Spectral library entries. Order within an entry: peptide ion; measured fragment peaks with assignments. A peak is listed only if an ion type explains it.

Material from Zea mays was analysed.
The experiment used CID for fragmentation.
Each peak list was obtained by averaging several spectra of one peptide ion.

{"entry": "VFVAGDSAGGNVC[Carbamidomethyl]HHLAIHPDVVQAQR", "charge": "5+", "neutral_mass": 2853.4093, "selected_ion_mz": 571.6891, "ions": {"219.145": [12.5, "a2"],"247.139": [13.1, "b2"],"312.151": [8.7, "internal-PDV"],"456.737": [14.6, "y8++"],"485.239": [4.9, "y4-NH3"],"502.263": [19.5, "y4"],"516.265": [6.3, "y9-H2O++"],"525.270": [15.4, "y9++"],"594.299": [7.7, "y15+++"],"601.332": [22.1, "y5"],"617.326": [7.3, "y11++"],"627.318": [7.6, "y16+++"],"673.869": [11.4, "y12++"],"700.400": [34.4, "y6"],"703.347": [25.0, "y19+++"],"742.399": [12.6, "y13++"],"742.899": [16.0, "y13++ isotope"],"810.929": [8.3, "y14++"],"811.425": [9.3, "y14++ isotope"],"813.387": [6.0, "y23+++"],"815.423": [29.8, "y7"],"890.942": [12.3, "y15++"],"912.477": [100.0, "y8"],"1026.008": [4.7, "y18++"],"1049.534": [14.2, "y9"],"1054.516": [12.9, "y19++"]}}
Reliability: almost certain, 99%

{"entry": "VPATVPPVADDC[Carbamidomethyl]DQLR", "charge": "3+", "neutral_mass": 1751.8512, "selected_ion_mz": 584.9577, "ions": {"351.196": [18.0, "b4-H2O"],"416.254": [19.4, "y3"],"440.280": [16.4, "a5"],"450.264": [30.2, "b5-H2O"],"468.273": [97.8, "b5"],"480.236": [14.8, "internal-PPVAD"],"531.280": [32.5, "y4"],"547.314": [21.1, "b6-H2O"],"595.262": [16.5, "internal-PPVADD"],"643.287": [24.8, "y11++"],"662.378": [14.3, "b7"],"691.309": [62.0, "y5"],"761.444": [43.7, "b8"],"806.334": [54.4, "y6"],"832.482": [11.6, "b9"],"921.361": [97.8, "y7"],"974.387": [13.5, "y8-H2O"],"992.396": [100.0, "y8"],"1091.469": [16.8, "y9"]}}
Reliability: almost certain, 99%

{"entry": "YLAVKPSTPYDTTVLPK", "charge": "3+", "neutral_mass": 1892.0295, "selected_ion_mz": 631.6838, "ions": {"244.161": [34.4, "y2"],"249.155": [58.9, "a2"],"277.149": [40.4, "b2"],"348.185": [29.2, "b3"],"357.243": [23.0, "y3"],"414.227": [19.0, "internal-KPST"],"447.252": [18.9, "b4"],"517.273": [76.1, "y9++"],"557.357": [18.9, "y5"],"658.404": [41.0, "y6"],"659.838": [24.9, "y12++"],"677.304": [17.7, "internal-PYDTTV"],"723.885": [41.4, "y13++"],"773.427": [100.0, "y7"],"808.937": [96.9, "y15++"],"842.466": [29.0, "b8-H2O"],"860.476": [68.3, "b8"],"865.479": [30.4, "y16++"],"936.492": [47.9, "y8"],"1033.543": [50.6, "y9"],"1318.671": [31.8, "y12"]}}
Reliability: almost certain, 99%